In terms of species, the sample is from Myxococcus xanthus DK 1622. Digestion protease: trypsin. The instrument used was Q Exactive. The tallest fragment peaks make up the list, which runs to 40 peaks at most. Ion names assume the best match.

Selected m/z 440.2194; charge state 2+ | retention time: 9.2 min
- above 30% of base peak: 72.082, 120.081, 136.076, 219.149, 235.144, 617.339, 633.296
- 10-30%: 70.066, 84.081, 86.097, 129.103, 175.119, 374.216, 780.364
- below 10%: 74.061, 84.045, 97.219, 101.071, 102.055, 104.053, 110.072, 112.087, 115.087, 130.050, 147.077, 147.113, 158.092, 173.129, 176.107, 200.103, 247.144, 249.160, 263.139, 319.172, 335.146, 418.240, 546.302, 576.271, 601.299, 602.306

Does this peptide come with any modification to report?
No.

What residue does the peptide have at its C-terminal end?
Arginine [R].

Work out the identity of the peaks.
175.119,y1 +R
374.216,y3 +AQ
576.271,y5 +SD
633.296,y6 +G
780.364,y7 +F
247.144,b2 +VF
158.092,y1-NH3
219.149,a2
200.103,int AQ
72.082,Imm-V
84.045,Imm-Q-NH3
101.071,Imm-Q
112.087,Imm-R-NH3
120.081,Imm-F

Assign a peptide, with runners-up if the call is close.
{"VFGSDAQR": 0.99}
Apparently also in the isolation window: YVAQVGSR (2+, m/z 440.24): b2 263.139, y3 319.172, y4 418.240, y5 546.302, y6 617.339